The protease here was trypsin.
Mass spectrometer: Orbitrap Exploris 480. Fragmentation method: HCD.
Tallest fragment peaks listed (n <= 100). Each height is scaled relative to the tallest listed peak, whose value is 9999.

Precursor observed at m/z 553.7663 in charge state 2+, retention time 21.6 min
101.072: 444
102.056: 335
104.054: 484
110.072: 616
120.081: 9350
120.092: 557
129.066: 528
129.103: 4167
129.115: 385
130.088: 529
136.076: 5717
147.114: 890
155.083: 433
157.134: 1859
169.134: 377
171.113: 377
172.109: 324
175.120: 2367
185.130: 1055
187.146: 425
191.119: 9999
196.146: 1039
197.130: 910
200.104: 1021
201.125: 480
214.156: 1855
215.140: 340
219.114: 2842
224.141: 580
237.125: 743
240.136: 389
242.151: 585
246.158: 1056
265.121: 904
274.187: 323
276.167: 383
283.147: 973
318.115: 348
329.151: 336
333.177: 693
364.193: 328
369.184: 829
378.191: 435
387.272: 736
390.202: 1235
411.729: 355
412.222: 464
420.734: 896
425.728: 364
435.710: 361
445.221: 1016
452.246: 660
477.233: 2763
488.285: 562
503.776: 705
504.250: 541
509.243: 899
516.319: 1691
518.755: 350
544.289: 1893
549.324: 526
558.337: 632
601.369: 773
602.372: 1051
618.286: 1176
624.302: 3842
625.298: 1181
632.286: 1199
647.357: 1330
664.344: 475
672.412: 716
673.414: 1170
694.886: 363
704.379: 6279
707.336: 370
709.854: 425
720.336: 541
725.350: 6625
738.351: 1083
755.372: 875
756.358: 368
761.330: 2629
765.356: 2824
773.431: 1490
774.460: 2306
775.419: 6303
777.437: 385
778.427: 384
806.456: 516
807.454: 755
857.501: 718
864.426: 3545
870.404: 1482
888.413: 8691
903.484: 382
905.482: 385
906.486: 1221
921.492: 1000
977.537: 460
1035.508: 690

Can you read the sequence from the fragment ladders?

Precursor at m/z 553.7663 and 2+, hence neutral mass 1105.518 Da.

y series from the C-terminal end, starting value H2O + H+ (19.018):
y1 147.114: +128.096 = K
y 333.177: +186.063 = a gap that may be W, or A + D, or E + G (this step gives no order)
y 390.202: +57.025 = G
y 477.233: +87.031 = S
y 624.302: +147.069 = F
y 725.350: +101.048 = T
y 888.413: +163.063 = Y
Between the last y ion and the whole peptide (MH+): 218.11 = a gap that may be A + F (this step gives no order)

Together the steps give <218.11>YTFSG<186.063>K, with each open stretch written as its mass.

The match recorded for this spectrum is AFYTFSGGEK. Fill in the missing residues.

The gap of 218.11 is AF, calculated 218.106.
The gap of 186.063 is GE, calculated 186.064.
Total: 1105.508 Da calculated, 1105.518 Da from the precursor.

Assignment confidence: 99%
Peaks accounted for: 102.056 -> imm(E), 120.081 -> imm(F), 129.103 -> y1-H2O, 130.088 -> y1-NH3, 136.076 -> imm(Y), 147.114 -> y1, 191.119 -> a2, 219.114 -> b2, 333.177 -> y3, 390.202 -> y4, 435.710 -> y8-H2O++, 477.233 -> y5, 509.243 -> y9-H2O++, 624.302 -> y6, 707.336 -> y7-H2O, 725.350 -> y7, 870.404 -> y8-H2O, 888.413 -> y8
Likely interfering peptide: QATKDAGTIAGMEVLR/3 at m/z 554.30, with 175.120 -> y1, 200.104 -> b2, 387.272 -> y3, 516.319 -> y4, 647.357 -> y5, 704.379 -> y6, 775.419 -> y7